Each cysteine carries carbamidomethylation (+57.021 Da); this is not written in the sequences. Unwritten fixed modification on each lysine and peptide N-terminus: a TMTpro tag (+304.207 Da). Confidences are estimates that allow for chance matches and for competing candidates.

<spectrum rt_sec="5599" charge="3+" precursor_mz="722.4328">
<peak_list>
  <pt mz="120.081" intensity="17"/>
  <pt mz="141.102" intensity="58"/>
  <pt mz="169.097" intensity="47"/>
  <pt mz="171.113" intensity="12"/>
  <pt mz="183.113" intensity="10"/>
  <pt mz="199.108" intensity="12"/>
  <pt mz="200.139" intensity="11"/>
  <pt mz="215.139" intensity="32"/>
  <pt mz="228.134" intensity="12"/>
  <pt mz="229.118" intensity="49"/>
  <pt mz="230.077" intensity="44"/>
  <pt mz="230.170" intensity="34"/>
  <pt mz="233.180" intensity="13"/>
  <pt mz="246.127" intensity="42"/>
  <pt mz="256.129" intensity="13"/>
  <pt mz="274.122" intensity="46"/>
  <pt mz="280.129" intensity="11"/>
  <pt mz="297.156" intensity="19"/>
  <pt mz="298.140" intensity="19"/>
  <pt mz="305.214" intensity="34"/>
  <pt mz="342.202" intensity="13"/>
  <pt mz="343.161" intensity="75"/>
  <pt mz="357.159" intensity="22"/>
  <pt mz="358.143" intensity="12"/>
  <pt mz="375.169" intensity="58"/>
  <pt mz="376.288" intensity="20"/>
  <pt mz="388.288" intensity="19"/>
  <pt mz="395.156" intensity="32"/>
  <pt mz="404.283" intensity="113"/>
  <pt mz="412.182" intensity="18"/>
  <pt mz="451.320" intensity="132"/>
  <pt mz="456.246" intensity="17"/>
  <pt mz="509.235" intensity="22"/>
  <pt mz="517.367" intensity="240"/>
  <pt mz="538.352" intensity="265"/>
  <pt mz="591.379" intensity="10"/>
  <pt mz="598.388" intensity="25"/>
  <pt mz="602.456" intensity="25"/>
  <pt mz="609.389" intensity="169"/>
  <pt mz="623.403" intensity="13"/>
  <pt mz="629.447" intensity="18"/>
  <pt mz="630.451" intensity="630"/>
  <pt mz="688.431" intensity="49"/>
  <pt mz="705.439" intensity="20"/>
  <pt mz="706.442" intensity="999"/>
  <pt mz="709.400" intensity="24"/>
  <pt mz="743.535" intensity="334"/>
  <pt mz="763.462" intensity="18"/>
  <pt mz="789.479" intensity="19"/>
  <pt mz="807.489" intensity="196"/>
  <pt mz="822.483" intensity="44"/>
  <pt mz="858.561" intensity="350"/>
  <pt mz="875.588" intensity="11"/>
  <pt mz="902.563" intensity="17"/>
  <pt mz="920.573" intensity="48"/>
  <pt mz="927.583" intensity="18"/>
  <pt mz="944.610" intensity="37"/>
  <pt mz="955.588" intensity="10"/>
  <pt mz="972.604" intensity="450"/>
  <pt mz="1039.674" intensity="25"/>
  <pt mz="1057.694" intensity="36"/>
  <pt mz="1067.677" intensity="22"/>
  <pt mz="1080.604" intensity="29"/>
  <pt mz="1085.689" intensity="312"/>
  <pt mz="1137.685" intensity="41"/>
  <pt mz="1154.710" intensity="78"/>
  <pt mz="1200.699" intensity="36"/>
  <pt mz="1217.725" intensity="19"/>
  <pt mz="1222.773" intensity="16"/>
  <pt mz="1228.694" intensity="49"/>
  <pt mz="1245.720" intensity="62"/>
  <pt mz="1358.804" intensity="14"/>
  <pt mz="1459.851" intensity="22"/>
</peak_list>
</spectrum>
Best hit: VLIIDNLCLTPASK
Probability correct: 0.99
Close rivals: n/a
PTMs: only the fixed ones
Intensity explained: 89%
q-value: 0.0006
Precursor neutral mass: 2164.277 Da
Order not shown by the fragments: none
Assigned peaks:
y1 +K: 451.32
y2 +S: 538.35
y3 +A: 609.39
y4 +P: 706.44
y5 +T: 807.49
y6 +L: 920.57
y7 +C: 1080.60
b1 +V: 404.28
b2 +L: 517.37
b3 +I: 630.45
b4 +I: 743.54
b5 +D: 858.56
b6 +N: 972.60
b7 +L: 1085.69
b8 +C: 1245.72
b9 +L: 1358.80
b10 +T: 1459.85
y3-H2O: 591.38
y4-H2O: 688.43
y5-H2O: 789.48
y6-H2O: 902.56
b7-H2O: 1067.68
b8-NH3: 1228.69
a1: 376.29
a3: 602.46
a6: 944.61
a7: 1057.69
a8: 1217.73
int PA-CO: 141.10
int PA: 169.10
int TP-CO: 171.11
int TP: 199.11
int NL-CO: 200.14
int LT: 215.14
int NL: 228.13
int ID: 229.12
int DN: 230.08
int LC-CO: 246.13
int PAS: 256.13
int LC: 274.12
int IID: 342.20
int IDN: 343.16
int CLT-H2O: 357.16
int CLT: 375.17
int IIDN: 456.25
tag ion: 305.21

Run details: Taxonomy: Rattus norvegicus. Sample conditions: material: hippocampus; time: young adult (8 weeks old at start); tmt mix: ethanol gavage and water gavage rats; fraction: 18. The peptides come from proteins digested with trypsin. MS/MS acquired on Q Exactive HF.